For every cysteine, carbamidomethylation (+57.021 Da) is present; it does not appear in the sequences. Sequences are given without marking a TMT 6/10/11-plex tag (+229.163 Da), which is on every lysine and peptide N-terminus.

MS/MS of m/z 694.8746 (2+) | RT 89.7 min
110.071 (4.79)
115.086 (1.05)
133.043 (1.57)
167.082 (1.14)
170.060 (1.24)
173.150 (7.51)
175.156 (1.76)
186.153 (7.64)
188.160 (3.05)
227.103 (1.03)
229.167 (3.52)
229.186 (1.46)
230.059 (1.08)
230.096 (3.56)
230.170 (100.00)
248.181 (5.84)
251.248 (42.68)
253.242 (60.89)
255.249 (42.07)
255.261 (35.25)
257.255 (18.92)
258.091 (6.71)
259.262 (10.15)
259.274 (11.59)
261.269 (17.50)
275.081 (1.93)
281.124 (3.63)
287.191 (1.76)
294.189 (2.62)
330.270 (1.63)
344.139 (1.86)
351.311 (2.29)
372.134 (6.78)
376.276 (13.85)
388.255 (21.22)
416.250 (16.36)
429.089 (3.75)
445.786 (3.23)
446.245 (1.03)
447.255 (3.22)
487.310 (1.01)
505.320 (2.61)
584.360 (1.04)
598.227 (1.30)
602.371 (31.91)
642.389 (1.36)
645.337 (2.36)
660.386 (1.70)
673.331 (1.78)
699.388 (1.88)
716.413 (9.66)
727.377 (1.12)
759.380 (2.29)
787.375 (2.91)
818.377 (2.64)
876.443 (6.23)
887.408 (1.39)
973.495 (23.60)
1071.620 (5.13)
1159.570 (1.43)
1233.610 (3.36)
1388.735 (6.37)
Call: WPCNPEK
How sure: confident, 99%
Not ruled out: -
Modifications: only the fixed ones | Chemical formula: C57[13C]8H99N13[15N]2O16S | Calculated mass: 1387.7324 Da | Share of listed intensity explained: 43% | Cleavages seen: 6 of 6 | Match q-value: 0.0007 | Taxon: Cyprinodon variegatus | Neutral mass: 1387.735 Da | Specificity: one end was not made by the enzyme
Fragment assignments: 376.276 [y1 +K] | 505.320 [y2 +E] | 602.371 [y3 +P] | 716.413 [y4 +N] | 876.443 [y5 +C] | 973.495 [y6 +P] | 416.250 [b1 +W] | 673.331 [b3 +PC] | 787.375 [b4 +N] | 487.310 [y2-H2O] | 584.360 [y3-H2O] | 699.388 [y4-NH3] | 388.255 [a1] | 645.337 [a3] | 759.380 [a4] | 1388.735 [precursor] | 372.134 [internal PCN] | 598.227 [internal PCNPE] | 133.043 [imm C(cam)] | 230.170 [whole tag]

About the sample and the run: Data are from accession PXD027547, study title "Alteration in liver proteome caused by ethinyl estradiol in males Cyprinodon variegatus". Sample from Cyprinodon variegatus. Digestion protease: trypsin. Data acquired on LTQ Orbitrap Elite.